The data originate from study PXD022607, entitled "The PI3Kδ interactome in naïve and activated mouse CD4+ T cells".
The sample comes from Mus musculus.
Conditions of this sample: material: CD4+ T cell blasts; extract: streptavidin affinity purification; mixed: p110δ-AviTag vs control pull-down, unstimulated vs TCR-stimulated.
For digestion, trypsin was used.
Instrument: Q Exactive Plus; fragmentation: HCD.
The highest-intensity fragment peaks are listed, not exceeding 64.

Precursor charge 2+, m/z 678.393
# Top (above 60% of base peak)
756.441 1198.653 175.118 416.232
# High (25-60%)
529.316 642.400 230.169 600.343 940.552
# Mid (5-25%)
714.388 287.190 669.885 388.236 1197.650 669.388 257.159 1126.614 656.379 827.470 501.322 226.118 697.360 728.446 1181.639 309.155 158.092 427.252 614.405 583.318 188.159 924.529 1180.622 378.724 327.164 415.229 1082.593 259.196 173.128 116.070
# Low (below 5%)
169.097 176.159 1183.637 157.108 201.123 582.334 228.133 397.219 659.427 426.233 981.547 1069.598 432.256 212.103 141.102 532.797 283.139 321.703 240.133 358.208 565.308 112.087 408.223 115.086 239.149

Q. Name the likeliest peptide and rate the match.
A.
#1 [TMT6plex]-GELLNPAGTVR, probability 99%

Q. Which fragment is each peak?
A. 175.118 = y1, 432.256 = y4, 600.343 = y6, 714.388 = y7, 827.470 = y8, 940.552 = y9, 1069.598 = y10, 287.190 = b1, 416.232 = b2, 529.316 = b3, 642.400 = b4, 756.441 = b5, 924.529 = b7, 981.547 = b8, 1082.593 = b9, 157.108 = y1-H2O, 158.092 = y1-NH3, 257.159 = y2-NH3, 358.208 = y3-NH3, 415.229 = y4-NH3, 582.334 = y6-H2O, 583.318 = y6-NH3, 697.360 = y7-NH3, 259.196 = a1, 388.236 = a2, 501.322 = a3, 614.405 = a4, 728.446 = a5, 669.388 = precursor-H2O++, 669.885 = precursor-NH3++, 141.102 = internal PA-CO, 169.097 = internal PA, 173.128 = internal TV-CO, 201.123 = internal TV, 212.103 = internal NP, 226.118 = internal PAG, 228.133 = internal LN, 283.139 = internal NPA, 327.164 = internal PAGT, 426.233 = internal PAGTV, 112.087 = immonium R-NH3, 230.169 = whole tag

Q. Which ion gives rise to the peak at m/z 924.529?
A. Peak m/z 924.529 -> b7: the first 7 residues (GELLNPA), charge 1+.